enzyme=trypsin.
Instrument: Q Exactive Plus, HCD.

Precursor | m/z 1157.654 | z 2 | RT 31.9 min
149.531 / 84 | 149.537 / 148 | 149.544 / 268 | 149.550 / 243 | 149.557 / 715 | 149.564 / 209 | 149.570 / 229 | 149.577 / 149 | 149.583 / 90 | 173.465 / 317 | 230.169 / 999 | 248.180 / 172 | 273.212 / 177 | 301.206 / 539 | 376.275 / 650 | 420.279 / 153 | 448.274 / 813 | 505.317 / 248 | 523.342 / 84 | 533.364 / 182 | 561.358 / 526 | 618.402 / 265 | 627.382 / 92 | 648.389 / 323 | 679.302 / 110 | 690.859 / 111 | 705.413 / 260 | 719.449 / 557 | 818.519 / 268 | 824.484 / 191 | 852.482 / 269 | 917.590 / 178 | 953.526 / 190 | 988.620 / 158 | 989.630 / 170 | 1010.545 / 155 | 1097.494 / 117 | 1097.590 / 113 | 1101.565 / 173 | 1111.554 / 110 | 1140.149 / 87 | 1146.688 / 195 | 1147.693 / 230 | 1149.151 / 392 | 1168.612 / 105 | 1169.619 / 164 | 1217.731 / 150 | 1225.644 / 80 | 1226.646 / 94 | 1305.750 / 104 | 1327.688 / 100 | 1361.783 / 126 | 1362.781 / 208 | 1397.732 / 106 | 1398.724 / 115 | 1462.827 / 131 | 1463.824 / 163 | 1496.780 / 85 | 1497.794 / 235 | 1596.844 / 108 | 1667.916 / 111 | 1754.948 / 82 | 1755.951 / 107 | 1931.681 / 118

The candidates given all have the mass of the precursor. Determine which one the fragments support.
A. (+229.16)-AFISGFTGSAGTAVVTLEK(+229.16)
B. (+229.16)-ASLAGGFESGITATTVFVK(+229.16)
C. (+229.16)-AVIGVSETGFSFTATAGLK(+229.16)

(+229.16)-AFISGFTGSAGTAVVTLEK(+229.16), labeled A.

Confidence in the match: firm
Peak labels: 230.169 is tag ion; 273.212 is a1; 301.206 is b1; 376.275 is y1; 420.279 is a2; 448.274 is b2; 505.317 is y2; 533.364 is a3; 561.358 is b3; 618.402 is y3; 648.389 is b4; 705.413 is b5; 719.449 is y4; 818.519 is y5; 824.484 is a6; 852.482 is b6; 917.590 is y6; 953.526 is b7; 988.620 is y7; 989.630 is y7 iso1; 1010.545 is b8; 1097.590 is b9; 1146.688 is y9; 1147.693 is y9 iso1; 1149.151 is precursor-NH3++; 1168.612 is b10; 1217.731 is y10; 1225.644 is b11; 1226.646 is b11 iso1; 1361.783 is y12; 1362.781 is y12 iso1; 1397.732 is b13; 1398.724 is b13 iso1; 1462.827 is y13; 1463.824 is y13 iso1; 1496.780 is b14